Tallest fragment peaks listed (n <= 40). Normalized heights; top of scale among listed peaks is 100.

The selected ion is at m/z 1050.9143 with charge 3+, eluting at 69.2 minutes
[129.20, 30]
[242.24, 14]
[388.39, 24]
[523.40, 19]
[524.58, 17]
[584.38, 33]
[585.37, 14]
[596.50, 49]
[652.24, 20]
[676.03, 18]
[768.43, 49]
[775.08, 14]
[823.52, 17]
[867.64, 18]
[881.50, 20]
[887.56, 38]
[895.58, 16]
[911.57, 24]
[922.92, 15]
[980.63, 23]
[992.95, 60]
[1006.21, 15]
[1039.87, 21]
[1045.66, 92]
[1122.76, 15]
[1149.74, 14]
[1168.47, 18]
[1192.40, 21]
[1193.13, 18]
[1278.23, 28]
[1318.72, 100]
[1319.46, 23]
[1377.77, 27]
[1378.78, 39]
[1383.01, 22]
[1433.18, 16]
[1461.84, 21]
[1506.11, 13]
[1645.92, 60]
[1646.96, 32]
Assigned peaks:
1318.72: y25^2+
992.95: y19^2+ or b30^3+
1645.92: y16
768.43: y7
596.50: y5
887.56: y17^2+
584.38: b12^2+
1646.96: y16 isotope
1278.23: b26^2+
1377.77: b14
911.57: b10
388.39: b5
980.63: y9
1192.40: b24^2+
1461.84: y14
1168.47: y22-H2O^2+
867.64: y8
823.52: y16^2+
1433.18: y27^2+
1122.76: y11
1006.21: b20-H2O^2+
922.92: b28^3+
775.08: y15^2+
1149.74: b12-H2O
Leading candidate: AASGTKPNALQQPLKPSPELAAIVGDNPLPR, probability 0.99
PTMs: none | Elemental formula: C139H232N40O43 | Calculated mass: 3149.7197 Da | Mass error: +0.4 ppm | Backbone bonds with an ion: 15 of 30 | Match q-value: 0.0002 | Source protein: DM2 domain-containing protein (BK022_22630, A0A1S1P1F2) | Location: 25-55 | Species: Methylorubrum extorquens | Observed mass: 3149.721 Da | Order taken from the database: A1-G4, P7-L10, P13-L14, P18-L20, G25-D26, N27-P28, L29-R31

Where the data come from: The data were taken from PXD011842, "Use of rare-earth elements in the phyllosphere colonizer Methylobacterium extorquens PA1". The sample derives from Methylorubrum extorquens PA1. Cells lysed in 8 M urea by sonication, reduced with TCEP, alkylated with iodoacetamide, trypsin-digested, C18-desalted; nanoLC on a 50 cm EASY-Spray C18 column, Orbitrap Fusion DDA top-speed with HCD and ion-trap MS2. Sample details: strain: PA1; material: bacterial cells. The digest was prepared with trypsin. Which instrument and fragmentation? Orbitrap Fusion and HCD. The fragment scans are low resolution (about ±0.5 m/z).